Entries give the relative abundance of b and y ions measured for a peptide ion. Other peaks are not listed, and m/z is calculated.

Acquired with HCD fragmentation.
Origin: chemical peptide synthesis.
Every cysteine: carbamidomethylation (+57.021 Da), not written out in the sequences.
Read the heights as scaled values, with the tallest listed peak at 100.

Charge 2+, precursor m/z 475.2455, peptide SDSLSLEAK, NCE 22
147.113 3 y1
203.066 62 b2
218.150 11 y2
290.098 23 b3
347.193 7 y3
374.216 6 y7^2
403.182 5 b4
431.729 1 y8^2
460.277 13 y4
490.214 2 b5
547.309 82 y5
660.393 26 y6
732.341 1 b7
747.425 100 y7
862.452 7 y8

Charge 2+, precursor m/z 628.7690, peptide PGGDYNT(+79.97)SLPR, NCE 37
155.081 61 b2
175.119 44 y1
212.103 37 b3
272.172 100 y2
327.130 71 b4
385.256 18 y3
472.288 54 y4
490.193 13 b5
604.236 7 b6
1159.478 11 y10

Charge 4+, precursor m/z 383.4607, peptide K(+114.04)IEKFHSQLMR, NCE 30
175.119 47 y1
210.125 3 y3^2
243.140 5 b3^2
306.159 100 y2
317.671 1 y5^2
386.200 18 y6^2
419.243 40 y3
430.233 2 y10^3
459.734 13 y7^2
485.272 2 b3
492.767 4 b7^2
523.782 9 y8^2
547.302 22 y4
556.796 2 b8^2
588.303 19 y9^2
634.334 55 y5
644.845 16 y10^2
771.393 24 y6
918.461 17 y7
1046.556 1 y8

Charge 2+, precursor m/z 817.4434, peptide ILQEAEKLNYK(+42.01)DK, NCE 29
147.113 20 y1
227.175 33 b2
262.140 38 y2
355.234 28 b3
432.245 28 y3
484.277 15 b4
555.314 11 b5
575.809 4 y9^2
595.309 24 y4
640.330 15 y10^2
684.356 11 b6
704.359 100 y11^2
709.352 40 y5
760.901 87 y12^2
812.451 5 b7
822.436 43 y6
925.535 15 b8
950.531 45 y7
1039.578 5 b9
1079.573 39 y8
1150.610 64 y9
1202.642 10 b10
1279.653 51 y10
1407.711 29 y11
1487.774 11 b12

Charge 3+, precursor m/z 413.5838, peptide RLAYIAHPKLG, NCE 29
189.123 9 y2
207.639 1 y4^2
276.169 23 y5^2
309.192 2 b5^2
311.687 7 y6^2
317.218 14 y3
341.230 29 b3
368.229 2 y7^2
413.240 19 b7^2
414.271 100 y4
461.767 1 b8^2
504.293 88 b4
525.814 31 b9^2
551.330 12 y5
582.356 2 b10^2
617.377 37 b5
622.367 16 y6
688.414 77 b6
735.451 2 y7
825.473 18 b7

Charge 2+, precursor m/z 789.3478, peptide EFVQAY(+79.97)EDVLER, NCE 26
175.119 33 y1
277.118 35 b2
304.162 18 y2
376.187 18 b3
417.246 36 y3
516.314 7 y4
601.758 48 y9^2
631.341 7 y5
651.292 37 y10^2
724.826 5 y11^2
760.384 10 y6
1003.413 59 y7
1074.450 100 y8

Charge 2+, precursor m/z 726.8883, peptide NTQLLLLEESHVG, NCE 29
216.098 34 b2
312.167 30 y3
344.156 60 b3
399.199 24 y4
457.241 77 b4
528.241 26 y5
570.325 28 b5
657.284 52 y6
683.409 13 b6
770.368 90 y7
796.493 7 b7
883.452 100 y8
996.536 83 y9
1109.620 54 y10
1237.679 13 y11

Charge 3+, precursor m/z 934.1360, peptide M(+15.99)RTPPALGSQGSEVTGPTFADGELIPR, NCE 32
175.119 17 y1
272.172 100 y2
300.152 4 b5^2
304.144 11 b2
385.256 20 y3
392.213 11 b7^2
405.191 32 b3
420.723 17 b8^2
464.239 11 b9^2
498.340 22 y4
528.269 6 b10^2
556.779 35 b11^2
599.297 3 b5
600.296 14 b12^2
608.322 30 y11^2
627.382 4 y5
636.833 4 y12^2
664.817 15 b13^2
670.334 55 b6
684.404 99 y6
687.357 4 y13^2
714.351 15 b14^2
764.875 10 b15^2
783.418 53 b7
793.386 6 b16^2
799.431 47 y7
801.412 3 y15^2
840.440 24 b8
870.468 70 y8
927.472 24 b9
1017.536 45 y9
1055.530 24 b10
1101.556 4 y22^2
1112.552 12 b11
1118.584 19 y10
1198.608 6 y24^2
1199.584 11 b12
1208.576 3 b24^2
1215.637 93 y11
1272.658 97 y12
1328.626 27 b13
1373.706 97 y13
1427.695 14 b14
1472.774 23 y14
1528.742 10 b15
1585.764 9 b16
1601.817 8 y15
1745.870 4 y17

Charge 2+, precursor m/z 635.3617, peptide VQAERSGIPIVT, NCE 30
120.066 6 y1
219.134 35 y2
228.134 15 b2
299.171 2 b3
364.688 1 b7^2
421.230 17 b8^2
429.271 29 y4
469.756 79 b9^2
526.298 17 b10^2
575.833 5 b11^2
584.315 2 b5
728.369 5 b7
841.453 100 b8
938.505 2 b9
971.552 1 y9
1042.589 12 y10
1051.589 53 b10
1150.658 3 b11

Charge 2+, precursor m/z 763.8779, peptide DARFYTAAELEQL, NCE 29
132.102 5 y1
260.160 27 y2
343.172 3 b3
389.203 4 y3
413.198 5 b7^2
448.717 10 b8^2
490.241 3 b4
502.287 2 y4
513.238 18 b9^2
569.780 6 b10^2
634.301 3 b11^2
653.304 7 b5
754.352 8 b6
825.389 19 b7
896.426 30 b8
1025.469 100 b9
1138.553 40 b10
1267.595 55 b11
1395.654 3 b12

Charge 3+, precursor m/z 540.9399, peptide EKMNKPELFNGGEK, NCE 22
495.748 25 y9^2
504.241 25 y5
616.817 25 y11^2
682.337 100 y12^2